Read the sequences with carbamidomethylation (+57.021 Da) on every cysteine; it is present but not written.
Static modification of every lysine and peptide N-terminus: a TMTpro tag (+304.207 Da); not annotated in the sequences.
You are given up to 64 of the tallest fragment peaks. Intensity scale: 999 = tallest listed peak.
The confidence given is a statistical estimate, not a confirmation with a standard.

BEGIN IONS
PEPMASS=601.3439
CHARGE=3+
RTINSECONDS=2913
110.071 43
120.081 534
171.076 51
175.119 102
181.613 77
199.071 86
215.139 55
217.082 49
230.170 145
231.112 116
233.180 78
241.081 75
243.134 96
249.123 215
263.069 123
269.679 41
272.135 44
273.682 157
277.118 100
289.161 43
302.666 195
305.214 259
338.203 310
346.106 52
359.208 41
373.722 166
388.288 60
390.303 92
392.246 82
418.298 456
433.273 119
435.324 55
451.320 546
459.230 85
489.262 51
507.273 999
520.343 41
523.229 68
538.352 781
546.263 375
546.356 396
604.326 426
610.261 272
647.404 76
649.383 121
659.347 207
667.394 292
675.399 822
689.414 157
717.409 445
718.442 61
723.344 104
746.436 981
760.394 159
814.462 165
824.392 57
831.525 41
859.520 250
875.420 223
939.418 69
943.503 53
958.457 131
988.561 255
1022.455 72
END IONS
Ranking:
#1 LQEALEFESK: 99%
Modifications: only the fixed ones; Mass error: -1.1 ppm; From protein: Dachshund homolog 2 (DACH2, Q96NX9); Neutral mass: 1801.010 Da
Ions assigned: 746.436 = b4, 675.399 = b3, 538.352 = y2, 451.320 = y1, 120.081 = immonium F, 418.298 = b1, 546.356 = b2, 667.394 = y3, 305.214 = cleaved tag, 988.561 = b6, 859.520 = b5, 249.123 = int EF-CO, 814.462 = y4, 649.383 = y3-H2O, 277.118 = int EF, 243.134 = int LE, 390.303 = a1, 199.071 = int ES-H2O, 647.404 = a3, 718.442 = a4, 215.139 = int LE-CO, 943.503 = y5, 217.082 = int ES, 831.525 = a5, 269.679 = y2++, 520.343 = y2-H2O

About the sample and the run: Sample: Homo sapiens. Sample conditions: material: Merkel cell carcinoma cells. Protein cleavage by trypsin. Mass spectrometer Orbitrap Eclipse, fragmentation HCD.